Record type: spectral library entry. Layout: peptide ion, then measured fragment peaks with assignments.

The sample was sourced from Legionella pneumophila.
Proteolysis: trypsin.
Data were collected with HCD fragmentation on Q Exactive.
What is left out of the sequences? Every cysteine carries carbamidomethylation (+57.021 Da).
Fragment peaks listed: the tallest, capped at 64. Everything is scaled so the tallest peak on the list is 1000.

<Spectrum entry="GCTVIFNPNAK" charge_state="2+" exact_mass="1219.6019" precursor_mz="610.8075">
<mass_to_charge>101.0713 110.0715 120.0809 129.1023 136.0757 143.1177 147.1127 155.1179 166.0861 173.1284 175.1187 182.0811 183.1127 183.1491 185.1647 187.1076 190.0642 199.1804 201.0326 201.1232 210.0872 211.1440 212.1027 213.0865 213.6356 213.6429 213.6474 213.6520 218.0592 218.1497 228.0976 233.1314 233.1645 279.1702 281.1605 283.1397 296.1964 301.0960 302.3634 303.1446 319.1068 372.1696 386.1740 395.1794 400.1645 412.2178 417.1872 418.1746 429.2451 445.1826 451.7218 493.2762 526.2617 543.2881 577.2728 690.3565 692.2995 733.3914 789.3522 803.4407 831.4021 902.5092 959.4610 1003.5565</mass_to_charge>
<h>42 90 37 73 66 26 54 37 25 91 27 41 77 103 40 29 30 35 75 93 111 75 48 59 88 29 37 25 149 31 194 43 42 25 48 42 28 208 87 67 126 24 68 1000 95 51 52 30 379 36 335 39 25 147 102 327 337 25 383 383 50 166 44 125</h>
<annotation>"" "" "immonium F" "y1-H2O" "" "" "y1" "" "" "" "" "" "" "" "" "" "a2" "" "" "y2-NH3" "" "" "" "" "" "" "" "" "b2" "y2" "" "" "" "" "" "internal-PNA" "" "b3-H2O" "" "" "b3" "" "" "" "b4-H2O" "y4-NH3" "" "b4" "y4" "" "" "y9-H2O++" "y5-NH3" "y5" "" "y6" "" "" "" "y7" "" "y8" "" "y9"</annotation>
</Spectrum>
P(correct): 99%

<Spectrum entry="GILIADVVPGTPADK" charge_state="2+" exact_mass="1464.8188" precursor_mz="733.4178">
<mass_to_charge>143.1179 166.0533 171.1127 189.0868 199.1805 201.1233 227.1752 229.1181 237.0901 239.1752 242.1498 256.1289 262.1398 270.1445 284.1239 284.1966 286.1394 300.1552 302.3660 310.2122 313.1504 327.2388 355.2337 369.2857 383.2647 385.2075 397.2806 399.2231 412.2184 413.2392 414.1979 430.2293 440.3226 468.3174 470.2612 478.1964 478.2660 493.2766 498.2919 521.2347 539.2458 557.2561 565.3347 569.3293 583.3450 588.2985 606.3602 667.3409 668.3965 678.3829 682.4138 685.3516 766.4099 784.4199 791.4656 883.4882 890.5106 920.5081 921.5122 961.5833 989.5776 998.5150 1069.5522 1182.6356</mass_to_charge>
<h>109 36 217 33 126 28 72 34 34 88 54 36 35 58 30 608 42 40 78 29 38 43 128 58 26 48 84 50 29 36 30 405 38 29 35 241 96 30 44 25 109 29 29 74 29 36 32 123 51 47 59 1000 36 274 52 80 36 43 50 25 66 199 327 97</h>
<annotation>"a2" "" "b2" "" "internal-IL-CO" "" "internal-IL" "" "" "" "" "internal-PGT" "y2" "internal-TPA" "internal-PAD" "b3" "internal-ADV" "internal-IAD" "" "" "" "" "" "a4" "" "internal-ADVV" "b4" "internal-IADV" "y4-H2O" "internal-LIAD" "" "y4" "a5" "b5" "" "" "" "" "" "" "internal-PGTPAD" "" "b6-H2O" "" "b6" "y6" "" "y7-H2O" "" "" "b7" "y7" "y8-H2O" "y8" "" "y9" "" "" "" "" "" "y10" "y11" "y12"</annotation>
</Spectrum>
P(correct): 99%

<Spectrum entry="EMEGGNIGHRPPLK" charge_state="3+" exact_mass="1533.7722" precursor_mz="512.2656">
<mass_to_charge>101.0713 102.0553 104.0532 110.0716 129.1023 130.0864 136.0757 147.1127 157.0971 157.1335 167.0815 175.1188 183.1127 185.0920 186.0872 198.0583 200.1392 210.1234 211.1075 215.0847 221.0919 228.1341 229.0929 233.0952 240.1341 243.0797 257.1606 268.1290 282.1807 285.1554 292.1653 302.3674 338.1814 339.1660 340.1246 356.1927 356.2289 384.1549 384.2235 395.2033 396.1874 402.7453 413.2139 433.0680 454.3022 459.2874 466.2773 467.2610 472.2515 484.2872 494.2716 495.2556 544.8193 554.3043 573.3303 610.4031 628.8463 637.8516 642.3576 692.3596 747.4625 804.4833 821.3999 927.4534</mass_to_charge>
<h>224 341 90 99 331 128 82 158 75 68 1000 63 105 259 85 67 181 72 67 240 93 209 83 229 132 168 84 99 57 446 68 114 56 335 66 67 56 136 89 292 666 130 333 61 208 55 149 97 95 132 193 105 88 193 513 93 282 353 57 56 93 306 61 72</h>
<annotation>"" "a1" "immonium M" "immonium H" "y1-H2O" "y1-NH3" "" "y1" "" "" "" "" "" "" "" "" "" "" "" "" "" "" "internal-GGN" "a2" "" "b2-H2O" "" "" "" "internal-GNI" "" "" "" "" "" "" "" "" "" "" "" "y7++" "" "" "y4" "y8++" "" "" "" "" "" "" "y10++" "" "y11++" "y5" "y12-H2O++" "y12++" "" "" "y6" "y7" "" ""</annotation>
</Spectrum>
P(correct): 99%

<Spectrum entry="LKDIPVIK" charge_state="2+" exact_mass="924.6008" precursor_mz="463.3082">
<mass_to_charge>110.0715 120.0809 129.1023 130.0863 136.0757 143.1178 147.1127 169.1335 173.1284 175.1189 197.1284 197.1647 201.1232 213.0174 221.0919 221.1284 225.1595 229.1181 242.1861 260.1966 272.1237 282.2175 302.3654 310.2121 326.1707 339.2023 357.2128 359.2648 362.7491 385.2077 397.2444 398.2519 406.7651 425.2390 456.3178 470.2968 538.3235 553.3337 569.4016 610.4035 611.4064 638.4232 666.4184 684.4288 724.4904 779.5019 812.5236</mass_to_charge>
<h>17 43 1000 89 20 11 156 29 51 13 92 22 35 24 27 11 23 13 80 110 15 11 23 71 40 12 57 10 12 28 13 82 146 74 289 27 25 33 105 19 33 14 77 449 11 12 89</h>
<annotation>"" "" "y1-H2O" "y1-NH3" "" "" "y1" "internal-PV-CO" "" "" "internal-PV" "" "internal-DI-CO" "" "" "" "b2-NH3" "internal-DI" "b2" "y2" "" "" "" "internal-IPV" "internal-DIP" "b3-H2O" "b3" "y3" "" "" "" "y7-NH3++" "y7++" "internal-DIPV" "y4" "b4" "" "" "y5" "" "" "a6" "b6" "y6" "" "b7" "y7"</annotation>
</Spectrum>
P(correct): 99%

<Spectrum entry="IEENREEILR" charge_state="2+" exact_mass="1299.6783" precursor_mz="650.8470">
<mass_to_charge>110.0717 112.0871 116.0708 127.0867 129.1024 136.0758 147.1127 155.0814 156.1131 158.0924 162.7089 175.1190 183.1491 187.1441 214.5604 215.1389 240.1705 243.1339 246.1561 253.0927 268.1650 271.1761 288.2025 302.3618 359.2398 397.2074 401.2867 450.7067 456.7487 465.2618 520.7774 521.2714 529.7830 530.3295 587.3510 592.8132 622.3099 629.8336 632.8378 633.3270 637.3185 641.3613 641.8418 642.3345 659.3730 711.3657 715.4102 743.3680 771.3630 798.3988 872.4111 885.4292 900.4059 912.4894 957.5113 998.5283 1013.4908 1014.4813 1041.5326 1086.5568 1098.5787 1126.5735 1144.5869 1170.5756</mass_to_charge>
<h>31 60 28 88 86 28 23 206 59 126 29 1000 29 81 192 341 93 275 27 25 64 170 96 179 26 24 305 72 59 621 67 23 678 185 30 92 29 23 30 87 50 27 146 298 150 31 64 49 84 73 52 156 424 111 54 60 296 152 259 59 189 476 76 138</h>
<annotation>"" "immonium R-NH3" "" "" "" "" "" "" "" "y1-NH3" "" "y1" "" "" "" "a2" "" "b2" "" "" "" "y2-NH3" "y2" "" "" "" "y3" "b7++" "y7-NH3++" "y7++" "y8-H2O++" "y8-NH3++" "y8++" "y4" "" "" "" "" "" "" "" "y5-H2O" "precursor-H2O++" "precursor-NH3++" "y5" "" "" "a6" "b6" "" "a7" "" "b7" "y7-NH3" "" "" "b8" "" "y8-NH3" "" "a9" "b9" "" "y9-NH3"</annotation>
</Spectrum>
P(correct): 99%

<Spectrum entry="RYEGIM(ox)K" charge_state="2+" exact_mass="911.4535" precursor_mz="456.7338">
<mass_to_charge>101.1077 110.0717 129.1023 130.0863 147.1128 148.0427 157.1084 166.0532 185.0921 188.1156 212.1393 213.1232 213.9234 213.9301 230.1498 276.1372 292.1766 294.1479 296.1657 302.3660 310.1632 320.1717 330.1714 351.6816 383.1916 396.7034 400.2550 415.7292 416.2209 421.2188 424.7345 447.7300 448.2204 449.2139 464.2534 489.2084 506.2356 574.2986 591.3248 601.3091 602.2916 603.3255 618.3356 619.3197 636.3472 674.3622 685.3302 692.3665 702.3569 719.3825 720.3675 766.3553 784.3654</mass_to_charge>
<h>15 21 438 181 235 12 27 12 13 11 61 18 43 15 185 28 16 129 22 40 14 16 25 18 12 13 26 133 43 17 1000 20 13 64 18 16 312 21 335 12 28 12 20 669 11 106 23 18 183 21 132 123 35</h>
<annotation>"immonium K" "" "y1-H2O" "y1-NH3" "y1" "" "" "" "" "" "" "" "" "" "y2-CH4SO" "y2-H2O" "a2" "y2" "" "" "b5++" "b2" "" "" "" "" "y4-CH4SO" "" "" "a3" "precursor-CH4SO++" "precursor-H2O++" "precursor-NH3++" "b3" "y4" "b4-NH3" "b4" "" "a5" "b5-H2O" "b5-NH3" "" "" "b5" "" "" "" "" "b6-CH4SO" "" "" "b6" ""</annotation>
</Spectrum>
P(correct): 99%